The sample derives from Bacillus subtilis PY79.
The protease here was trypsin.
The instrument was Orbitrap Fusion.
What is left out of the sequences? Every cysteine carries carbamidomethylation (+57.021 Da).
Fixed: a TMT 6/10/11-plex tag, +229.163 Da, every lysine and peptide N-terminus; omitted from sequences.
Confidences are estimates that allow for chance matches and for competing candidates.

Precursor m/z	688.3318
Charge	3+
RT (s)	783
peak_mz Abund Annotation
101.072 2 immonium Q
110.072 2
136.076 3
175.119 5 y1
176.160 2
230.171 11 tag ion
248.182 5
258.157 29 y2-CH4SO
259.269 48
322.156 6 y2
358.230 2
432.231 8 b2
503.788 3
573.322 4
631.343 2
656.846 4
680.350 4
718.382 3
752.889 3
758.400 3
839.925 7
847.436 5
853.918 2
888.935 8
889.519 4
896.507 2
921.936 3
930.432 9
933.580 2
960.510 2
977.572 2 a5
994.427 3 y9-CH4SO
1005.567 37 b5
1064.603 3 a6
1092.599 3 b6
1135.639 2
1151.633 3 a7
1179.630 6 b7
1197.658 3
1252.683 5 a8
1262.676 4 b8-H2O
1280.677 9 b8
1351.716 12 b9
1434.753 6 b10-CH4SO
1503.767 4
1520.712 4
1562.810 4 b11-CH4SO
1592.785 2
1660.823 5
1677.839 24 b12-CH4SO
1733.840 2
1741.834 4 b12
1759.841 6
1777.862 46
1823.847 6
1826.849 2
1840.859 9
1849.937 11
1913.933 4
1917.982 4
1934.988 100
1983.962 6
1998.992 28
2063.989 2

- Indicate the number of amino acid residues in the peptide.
  The peptide is 14 residues long.

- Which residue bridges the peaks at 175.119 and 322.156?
  Taking the difference yields 147.037, in agreement with methionine (M) with oxidation, residue mass 147.035.

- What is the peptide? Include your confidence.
  SDKTDSSTAM[Oxidation]QDM[Oxidation]R (99%)

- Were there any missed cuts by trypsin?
  The number of missed sites is 1: after K3.

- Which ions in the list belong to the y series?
  y1 and y2.